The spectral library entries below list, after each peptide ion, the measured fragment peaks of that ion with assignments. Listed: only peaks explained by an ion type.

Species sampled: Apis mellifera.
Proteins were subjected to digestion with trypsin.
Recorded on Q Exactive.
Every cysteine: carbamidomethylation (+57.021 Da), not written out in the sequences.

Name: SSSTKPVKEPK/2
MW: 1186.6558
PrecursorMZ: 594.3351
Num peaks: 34
129.1025 96 y1-H2O
130.0863 7 y1-NH3
147.0767 13 a2
147.1129 19 y1
157.0610 2 b2-H2O
169.1335 3 internal PV-CO
175.0714 14 b2
197.1279 7 internal PV
212.1393 8 internal TK-H2O
226.1550 22 y2-H2O
230.1496 17 internal TK
244.0936 15 b3-H2O
244.1658 97 y2
325.2240 18 internal KPV
345.1421 18 b4-H2O
355.1976 25 y3-H2O
363.1491 3 b4
373.2069 5 y3
454.2661 58 internal PVKE
491.2419 2 b5
501.3017 9 y4
507.3103 4 y9++
582.3605 9 y5-H2O
600.3621 2 y5
679.4145 6 y6-H2O
687.3658 4 b7
697.4238 100 y6
815.4612 4 b8
825.5321 11 y7
926.5027 23 b9-H2O
944.5099 30 b9
1013.5920 14 y9
1100.6195 5 y10
1187.6665 52 precursor
Confidence in the match: firm, 99%

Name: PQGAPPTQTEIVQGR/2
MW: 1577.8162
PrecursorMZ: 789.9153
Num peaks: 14
175.1180 3 y1
198.1241 2 a2
226.1186 7 b2
283.1396 12 b3
326.1823 6 a4
354.1777 8 b4
572.3508 2 y5
701.3954 2 y6
802.4376 5 y7
930.4880 2 y8
1031.5439 2 y9
1128.6006 12 y10
1225.6514 100 y11
1353.7098 11 y13
Confidence in the match: firm, 99%

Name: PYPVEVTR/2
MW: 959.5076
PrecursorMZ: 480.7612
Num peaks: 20
136.0757 8 Imm-Y
158.0927 1 y1-NH3
169.1335 10 internal PV-CO
175.1189 6 y1
197.1282 4 internal PV
233.1281 37 a2
259.1401 2 y2-NH3
261.1225 4 b2
276.1660 1 y2
326.1709 6 internal PVE
358.2083 1 y3-NH3
375.2342 6 y3
425.2398 3 internal PVEV
487.2506 1 y4-NH3
504.2776 18 y4
603.3444 15 y5
682.3889 1 y6-H2O
683.3723 5 y6-NH3
700.3979 100 y6
863.4645 6 y7
Confidence in the match: firm, 99%